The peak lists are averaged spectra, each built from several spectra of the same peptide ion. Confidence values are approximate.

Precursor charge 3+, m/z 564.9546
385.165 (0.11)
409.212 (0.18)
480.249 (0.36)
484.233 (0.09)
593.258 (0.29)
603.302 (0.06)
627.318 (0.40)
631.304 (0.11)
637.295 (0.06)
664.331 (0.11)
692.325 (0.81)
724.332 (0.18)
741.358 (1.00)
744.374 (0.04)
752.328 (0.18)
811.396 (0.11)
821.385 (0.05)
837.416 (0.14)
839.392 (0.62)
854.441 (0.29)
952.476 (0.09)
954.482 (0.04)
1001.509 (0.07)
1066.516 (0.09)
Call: AHPTADVFINFASFR 0.99
Chemical formula: C79H113N21O21 | Theoretical neutral mass: 1691.8420 Da | Bonds covered: 8 of 14 | Order not fixed by the main ion series: H2-D6, S13-R15
Fragment assignments: {"409.212": "y3", "480.249": "y4", "627.318": "y5", "741.358": "y6", "854.441": "y7", "1001.509": "y8", "811.396": "y14(2+)", "593.258": "b6", "692.325": "b7", "839.392": "b8", "952.476": "b9", "1066.516": "b10", "724.332": "y6-17", "837.416": "y7-17", "821.385": "b8-18", "664.331": "a7", "385.165": "internal PTAD", "484.233": "internal PTADV", "631.304": "internal PTADVF"}

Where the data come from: Species: Zea mays. Ion dissociation was performed by CID.